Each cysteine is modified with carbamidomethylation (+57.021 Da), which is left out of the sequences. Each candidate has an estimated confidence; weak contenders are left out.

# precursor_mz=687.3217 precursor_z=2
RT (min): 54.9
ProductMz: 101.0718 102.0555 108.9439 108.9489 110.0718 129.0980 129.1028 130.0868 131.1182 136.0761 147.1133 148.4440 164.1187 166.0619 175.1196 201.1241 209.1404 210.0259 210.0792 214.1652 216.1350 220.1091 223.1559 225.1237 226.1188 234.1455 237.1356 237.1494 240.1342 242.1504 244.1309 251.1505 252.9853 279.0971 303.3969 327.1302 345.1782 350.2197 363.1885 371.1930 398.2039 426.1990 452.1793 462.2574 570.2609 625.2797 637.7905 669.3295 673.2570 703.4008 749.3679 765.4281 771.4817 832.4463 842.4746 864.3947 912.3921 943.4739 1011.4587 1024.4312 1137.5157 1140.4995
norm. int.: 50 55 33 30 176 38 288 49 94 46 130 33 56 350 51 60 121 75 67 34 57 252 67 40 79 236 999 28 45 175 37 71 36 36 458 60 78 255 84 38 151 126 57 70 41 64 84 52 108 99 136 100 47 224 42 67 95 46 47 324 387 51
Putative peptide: VHICDGTEVESK [firm]
Modified residues: only the fixed ones
Intensity explained: 54%
Bond coverage: 9 of 11
Taxon: Drosophila melanogaster
Precursor neutral mass: 1372.629 Da
Peak assignments: y1 at 147.1133, y2 at 234.1455, y3 at 363.1885, y4 at 462.2574, y7 at 749.3679, y8 at 864.3947, y9 at 1024.4312, y10 at 1137.5157, y11++ at 637.7905, b2 at 237.1356, b3 at 350.2197, b5 at 625.2797, b8 at 912.3921, b9 at 1011.4587, b10 at 1140.4995, y1-H2O at 129.1028, y1-NH3 at 130.0868, y2-H2O at 216.1350, y3-H2O at 345.1782, a2 at 209.1404, internal-HI-CO at 223.1559, internal-HI at 251.1505, immonium E at 102.0555, immonium H at 110.0718

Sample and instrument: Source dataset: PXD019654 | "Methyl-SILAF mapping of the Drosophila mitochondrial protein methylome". Taxon: Drosophila melanogaster. The protein sample was treated with trypsin for digestion. Fragmentation by HCD.